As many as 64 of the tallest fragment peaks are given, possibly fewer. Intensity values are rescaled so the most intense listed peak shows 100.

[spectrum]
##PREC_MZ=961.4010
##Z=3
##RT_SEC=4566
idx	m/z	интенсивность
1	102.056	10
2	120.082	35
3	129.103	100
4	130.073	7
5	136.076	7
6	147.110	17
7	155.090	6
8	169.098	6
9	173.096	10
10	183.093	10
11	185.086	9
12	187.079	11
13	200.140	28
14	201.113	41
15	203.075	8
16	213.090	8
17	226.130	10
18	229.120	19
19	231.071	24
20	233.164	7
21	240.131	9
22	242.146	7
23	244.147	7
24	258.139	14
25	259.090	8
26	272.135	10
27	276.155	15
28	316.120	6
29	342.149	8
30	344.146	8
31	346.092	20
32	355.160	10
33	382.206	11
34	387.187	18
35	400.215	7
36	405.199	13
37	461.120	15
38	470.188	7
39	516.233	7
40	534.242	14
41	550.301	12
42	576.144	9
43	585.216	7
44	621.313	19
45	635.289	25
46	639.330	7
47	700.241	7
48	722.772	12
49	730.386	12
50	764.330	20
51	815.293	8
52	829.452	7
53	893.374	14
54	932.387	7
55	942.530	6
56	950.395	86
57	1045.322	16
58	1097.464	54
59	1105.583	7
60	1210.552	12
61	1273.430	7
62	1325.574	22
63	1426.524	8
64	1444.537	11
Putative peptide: EAAKPAADDDDDDDIDLFGEETEEEK
P(correct): 90%
Other contenders: nothing close
PTMs: none; Chemical formula: C118H176N28O56; Calculated mass: 2881.1785 Da; Precursor error: +0.9 ppm; Share of listed intensity explained: 62%; Bond coverage: 12 of 25; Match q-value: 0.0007
Peak assignments: a1 102.056, immonium F 120.082, y1-H2O 129.103, int PA 169.098, int AK 200.140, int DI 229.120, int EE 259.090, y2 276.155, int DDI 344.146, int PAAD 355.160, b4-H2O 382.206, y3-H2O 387.187, b4 400.215, y3 405.199, int PAADD 470.188, y4-H2O 516.233, y4 534.242, b6-H2O 550.301, int PAADDD 585.216, y5 635.289, b14^2+ 722.772, y6 764.330, y7 893.374, y8-H2O 932.387, y8 950.395, y9 1097.464, y10 1210.552, y11 1325.574, b14-H2O 1426.524, b14 1444.537

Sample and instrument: Sample organism: Solanum tuberosum. Lyophilized tuber tissue solubilized in ammonium bicarbonate/SDS, acetone precipitated, Lys-C and trypsin digested; nanoACQUITY BEH C18 nano-LC (5-35% acetonitrile, 180 min) coupled to Q Exactive, data-dependent MS/MS. Sample conditions: material: tuber tissue. Proteins were digested with trypsin. The instrument used was Q Exactive.